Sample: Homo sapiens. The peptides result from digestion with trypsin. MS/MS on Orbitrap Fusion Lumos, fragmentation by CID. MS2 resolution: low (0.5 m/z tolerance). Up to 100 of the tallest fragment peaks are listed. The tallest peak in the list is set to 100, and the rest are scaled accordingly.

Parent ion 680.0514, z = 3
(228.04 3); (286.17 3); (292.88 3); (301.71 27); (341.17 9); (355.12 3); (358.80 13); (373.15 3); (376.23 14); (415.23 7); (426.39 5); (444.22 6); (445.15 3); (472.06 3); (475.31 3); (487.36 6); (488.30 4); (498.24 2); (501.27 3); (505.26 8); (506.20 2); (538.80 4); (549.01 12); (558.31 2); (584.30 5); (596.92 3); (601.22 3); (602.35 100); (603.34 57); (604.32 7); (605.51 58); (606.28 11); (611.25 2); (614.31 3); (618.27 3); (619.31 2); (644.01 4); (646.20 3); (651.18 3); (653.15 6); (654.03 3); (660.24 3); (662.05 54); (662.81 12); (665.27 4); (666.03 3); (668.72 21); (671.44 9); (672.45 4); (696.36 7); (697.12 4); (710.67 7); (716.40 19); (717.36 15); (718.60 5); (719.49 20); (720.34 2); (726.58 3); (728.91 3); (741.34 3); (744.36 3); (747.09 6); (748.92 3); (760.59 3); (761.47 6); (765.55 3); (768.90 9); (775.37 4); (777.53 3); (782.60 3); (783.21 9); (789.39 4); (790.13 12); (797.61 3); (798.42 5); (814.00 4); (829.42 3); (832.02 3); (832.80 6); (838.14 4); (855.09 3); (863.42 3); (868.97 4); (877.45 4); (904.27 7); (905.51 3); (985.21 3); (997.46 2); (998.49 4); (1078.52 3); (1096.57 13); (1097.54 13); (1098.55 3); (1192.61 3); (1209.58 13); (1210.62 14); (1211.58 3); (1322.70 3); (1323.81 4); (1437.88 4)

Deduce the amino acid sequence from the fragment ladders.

The 3+ precursor at m/z 680.0514 corresponds to a neutral mass of 2037.132 Da.

y ions in order from the C-terminus, measured from water plus a proton (19.018):
y1 376.23: +357.21 = K(+229.16)
y2 505.26: +129.03 = E
y3 602.35: +97.09 = P
y4 716.40: +114.05 = N
y5 829.42: +113.02 = L/I
MH+ - last y ion: 1208.72 = a stretch that the mass alone does not identify

The b series goes from the N-terminus, and its starting value is a proton (1.007):
b 286.17: +285.16 = a gap consistent with E + R, or V + W
b 373.15: +86.98 = S
b 444.22: +71.07 = A
b 501.27: +57.05 = G
b 558.31: +57.04 = G
b 997.46: +439.15 = a stretch that the mass alone does not identify
b 1096.57: +99.11 = V
b 1209.58: +113.01 = L/I
b 1322.70: +113.12 = L/I

Sequence with mass gaps: <gap 285.16>SAGG<gap 439.15>VLLNPEK[TMT6plex]. L stands for leucine or isoleucine, which have the same mass.

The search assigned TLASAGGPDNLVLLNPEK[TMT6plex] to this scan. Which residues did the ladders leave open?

TLA weighs 285.169, for the gap of 285.16.
PDNL weighs 439.207, for the gap of 439.15.
Its calculated mass is 2037.131 Da, and the precursor gives 2037.132.

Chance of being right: 99%
Fragment matches:
y1: 376.23
y2: 505.26
y3: 602.35
y3(2+): 301.71
y4: 716.40
y4(2+): 358.80
y5: 829.42
b3: 286.17
b4: 373.15
b5: 444.22
b6: 501.27
b7: 558.31
b11: 997.46
b12: 1096.57
b12(2+): 549.01
b13: 1209.58
b13(2+): 605.51
b14: 1322.70
b14(2+): 662.05
y3-18: 584.30
b4-18: 355.12
b12-18: 1078.52
y2 iso1: 506.20